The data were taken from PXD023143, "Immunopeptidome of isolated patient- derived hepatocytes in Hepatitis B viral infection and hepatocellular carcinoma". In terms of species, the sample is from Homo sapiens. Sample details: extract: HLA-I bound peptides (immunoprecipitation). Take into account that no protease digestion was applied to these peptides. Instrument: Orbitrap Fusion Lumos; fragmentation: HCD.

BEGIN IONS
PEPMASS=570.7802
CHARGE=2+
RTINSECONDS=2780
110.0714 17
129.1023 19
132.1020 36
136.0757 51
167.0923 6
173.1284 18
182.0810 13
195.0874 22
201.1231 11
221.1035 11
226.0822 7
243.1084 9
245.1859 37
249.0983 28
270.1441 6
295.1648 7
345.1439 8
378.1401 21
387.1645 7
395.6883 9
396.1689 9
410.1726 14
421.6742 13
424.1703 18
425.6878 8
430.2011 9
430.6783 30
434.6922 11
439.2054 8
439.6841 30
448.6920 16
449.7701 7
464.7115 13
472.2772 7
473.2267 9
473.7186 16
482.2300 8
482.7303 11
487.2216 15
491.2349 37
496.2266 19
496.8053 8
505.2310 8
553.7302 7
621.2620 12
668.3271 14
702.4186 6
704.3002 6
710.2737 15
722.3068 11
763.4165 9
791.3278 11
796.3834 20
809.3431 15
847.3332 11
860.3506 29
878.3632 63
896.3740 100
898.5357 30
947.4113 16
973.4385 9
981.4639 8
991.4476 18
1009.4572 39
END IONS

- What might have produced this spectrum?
  1) (pyro)-QHEKDTSSLL: very high, 99%

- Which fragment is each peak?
  110.0714: imm. H, 132.1020: y1, 173.1284: SL-CO internal, 201.1231: SL internal, 221.1035: a2, 245.1859: y2, 249.0983: b2, 378.1401: b3, 396.1689: b7-H2O^2, 439.6841: b8-H2O^2, 448.6920: b8^2, 496.2266: b9-H2O^2, 505.2310: b9^2, 621.2620: b5, 704.3002: b6-H2O, 722.3068: b6, 763.4165: y7, 791.3278: b7-H2O, 809.3431: b7, 878.3632: b8-H2O, 896.3740: b8, 981.4639: a9, 991.4476: b9-H2O, 1009.4572: b9

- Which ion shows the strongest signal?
  You are looking at b8 at m/z 896.3740, which corresponds to the first 8 residues (QHEKDTSS), charge 1+.

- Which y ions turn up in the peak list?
  y1, y2 and y7.

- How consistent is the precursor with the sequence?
  The theoretical m/z is 570.7802, which gives an error of 0.0 ppm.

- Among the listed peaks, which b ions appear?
  b2, b3, b5, b6, b7, b8 and b9.